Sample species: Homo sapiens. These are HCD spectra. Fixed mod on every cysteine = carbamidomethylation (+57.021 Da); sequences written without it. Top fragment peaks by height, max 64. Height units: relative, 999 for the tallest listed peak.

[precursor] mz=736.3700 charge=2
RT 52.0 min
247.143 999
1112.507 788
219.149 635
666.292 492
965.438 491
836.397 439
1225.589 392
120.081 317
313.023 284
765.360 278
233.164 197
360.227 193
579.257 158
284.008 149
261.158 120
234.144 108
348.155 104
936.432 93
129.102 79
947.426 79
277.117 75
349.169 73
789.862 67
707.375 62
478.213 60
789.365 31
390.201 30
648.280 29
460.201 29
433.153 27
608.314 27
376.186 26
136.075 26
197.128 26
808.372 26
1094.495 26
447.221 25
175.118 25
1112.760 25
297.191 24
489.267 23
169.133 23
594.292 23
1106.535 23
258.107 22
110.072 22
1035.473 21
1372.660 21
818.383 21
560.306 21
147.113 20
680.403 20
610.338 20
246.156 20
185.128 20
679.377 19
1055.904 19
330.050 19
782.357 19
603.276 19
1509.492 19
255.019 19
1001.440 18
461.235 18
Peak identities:
- y1, 147.113
- y2, 234.144
- y3, 349.169
- y4, 478.213
- y5, 579.257
- y6, 666.292
- y7, 765.360
- y8, 836.397
- y9, 965.438
- y10, 1112.507
- y11, 1225.589
- y12, 1372.660
- b2, 247.143
- b3, 360.227
- b6, 707.375
- y1-H2O, 129.102
- y4-H2O, 460.201
- y6-H2O, 648.280
- y8-H2O, 818.383
- y9-H2O, 947.426
- y10-H2O, 1094.495
- a2, 219.149
- a6, 679.377
- internal-FI-CO, 233.164
- internal-FI, 261.158
- internal-FE, 277.117
- internal-FEA, 348.155
- internal-IFE, 390.201
- internal-STED, 433.153
- internal-FEAV, 447.221
- internal-IFEA, 461.235
- imm F, 120.081
Call: VFIFEAVSTEDSK (confidence 99%)
Mods: none
Share of listed intensity explained: 84%
Backbone bonds with an ion: 12 of 12
From protein: Raftlin (RFTN1, Q14699)
Organism: Homo sapiens
Measured neutral mass: 1470.725 Da